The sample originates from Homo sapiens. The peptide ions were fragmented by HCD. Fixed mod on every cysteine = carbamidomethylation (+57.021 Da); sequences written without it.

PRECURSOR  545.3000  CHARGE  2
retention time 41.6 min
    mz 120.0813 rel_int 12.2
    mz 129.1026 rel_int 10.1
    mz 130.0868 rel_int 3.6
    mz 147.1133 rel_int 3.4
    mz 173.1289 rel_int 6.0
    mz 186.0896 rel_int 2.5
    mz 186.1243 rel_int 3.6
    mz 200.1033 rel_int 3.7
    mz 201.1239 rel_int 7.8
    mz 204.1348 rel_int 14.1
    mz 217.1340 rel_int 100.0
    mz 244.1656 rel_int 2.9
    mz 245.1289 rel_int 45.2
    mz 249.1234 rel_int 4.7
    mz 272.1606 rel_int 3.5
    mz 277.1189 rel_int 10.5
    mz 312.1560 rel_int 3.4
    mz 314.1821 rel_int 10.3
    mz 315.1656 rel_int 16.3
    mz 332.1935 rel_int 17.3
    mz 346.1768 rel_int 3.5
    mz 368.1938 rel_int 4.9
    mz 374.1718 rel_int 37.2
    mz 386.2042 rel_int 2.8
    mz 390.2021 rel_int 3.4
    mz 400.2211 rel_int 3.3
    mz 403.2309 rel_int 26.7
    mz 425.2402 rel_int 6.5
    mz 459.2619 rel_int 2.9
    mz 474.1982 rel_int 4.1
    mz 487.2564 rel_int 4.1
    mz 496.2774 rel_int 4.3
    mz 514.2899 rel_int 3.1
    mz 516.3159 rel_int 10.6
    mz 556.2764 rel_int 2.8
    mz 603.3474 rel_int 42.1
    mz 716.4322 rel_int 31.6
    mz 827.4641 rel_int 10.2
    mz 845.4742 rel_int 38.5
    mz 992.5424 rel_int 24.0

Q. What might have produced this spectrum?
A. PFEISLAQGK
Match probability: 99%

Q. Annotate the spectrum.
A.
120.0813	imm F
129.1026	y1-H2O
130.0868	y1-NH3
147.1133	y1
173.1289	internal IS-CO
186.0896	internal QG
186.1243	y2-H2O
200.1033	internal AQ
201.1239	internal IS
204.1348	y2
217.1340	a2
245.1289	b2
249.1234	internal FE-CO
272.1606	internal SLA
277.1189	internal FE
314.1821	y3-H2O
315.1656	y3-NH3
332.1935	y3
346.1768	a3
374.1718	b3
386.2042	y4-NH3
390.2021	internal FEI
400.2211	internal SLAQ
403.2309	y4
459.2619	a4
487.2564	b4
516.3159	y5
556.2764	b5-H2O
603.3474	y6
716.4322	y7
827.4641	y8-H2O
845.4742	y8
992.5424	y9